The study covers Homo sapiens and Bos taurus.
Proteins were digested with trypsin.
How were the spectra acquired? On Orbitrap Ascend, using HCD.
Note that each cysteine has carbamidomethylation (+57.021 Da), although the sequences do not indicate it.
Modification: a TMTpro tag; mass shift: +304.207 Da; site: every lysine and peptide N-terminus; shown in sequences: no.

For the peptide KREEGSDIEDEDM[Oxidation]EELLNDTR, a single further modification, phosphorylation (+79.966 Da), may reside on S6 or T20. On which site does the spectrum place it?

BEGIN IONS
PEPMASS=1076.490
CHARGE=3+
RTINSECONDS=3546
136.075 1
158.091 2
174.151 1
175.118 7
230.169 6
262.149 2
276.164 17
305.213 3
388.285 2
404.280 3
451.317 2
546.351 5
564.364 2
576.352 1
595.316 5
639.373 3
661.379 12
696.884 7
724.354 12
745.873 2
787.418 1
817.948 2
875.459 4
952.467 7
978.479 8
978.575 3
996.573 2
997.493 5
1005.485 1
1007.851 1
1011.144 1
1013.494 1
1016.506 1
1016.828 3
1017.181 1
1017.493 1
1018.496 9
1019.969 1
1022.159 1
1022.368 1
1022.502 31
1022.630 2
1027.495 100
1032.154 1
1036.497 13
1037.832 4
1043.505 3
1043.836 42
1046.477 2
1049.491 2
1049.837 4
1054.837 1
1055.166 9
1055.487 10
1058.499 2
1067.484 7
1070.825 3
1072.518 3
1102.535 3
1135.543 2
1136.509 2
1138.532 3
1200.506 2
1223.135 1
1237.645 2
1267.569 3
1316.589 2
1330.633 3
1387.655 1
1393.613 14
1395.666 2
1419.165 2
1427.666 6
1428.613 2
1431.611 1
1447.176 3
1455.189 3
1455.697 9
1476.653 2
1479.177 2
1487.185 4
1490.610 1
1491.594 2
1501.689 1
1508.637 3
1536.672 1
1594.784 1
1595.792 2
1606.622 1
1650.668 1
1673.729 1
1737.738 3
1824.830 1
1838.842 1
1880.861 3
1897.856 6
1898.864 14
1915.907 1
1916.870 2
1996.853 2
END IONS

A modification at S6 accounts for y_2 at 276.164, b_18 2+ at 1419.165 and y_14 at 1737.738, whereas one at T20 does not. The peptide is KREEGS[Phospho]DIEDEDM[Oxidation]EELLNDTR; the site is S6.

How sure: almost certain
Peaks accounted for:
- 1043.836: precursor-H3PO4 3+
- 276.164: y_2
- 1055.166: precursor-CH4SO 3+
- 175.118: y_1
- 696.884: b_7-H3PO4 2+
- 1427.666: b_19-H3PO4 2+
- 997.493: b_12-H3PO4 2+
- 875.459: b_10-H3PO4 2+
- 639.373: b_6-H3PO4 2+
- 1070.825: precursor-NH3 3+
- 1072.518: y_9-CH4SO
- 1737.738: y_14
- 305.213: intact tag
- 1316.589: y_11-CH4SO
- 1419.165: b_18 2+
- 1476.653: b_19 2+
- 158.091: y_1-NH3
- 1046.477: b_12 2+
- 745.873: b_7 2+
- 1136.509: y_9
- 817.948: b_9-H3PO4 2+
- 1135.543: b_14-H3PO4 2+
- 1606.622: y_13-H2O
- 1673.729: y_14-CH4SO
- 1431.611: y_12-CH4SO
- 576.352: b_4 2+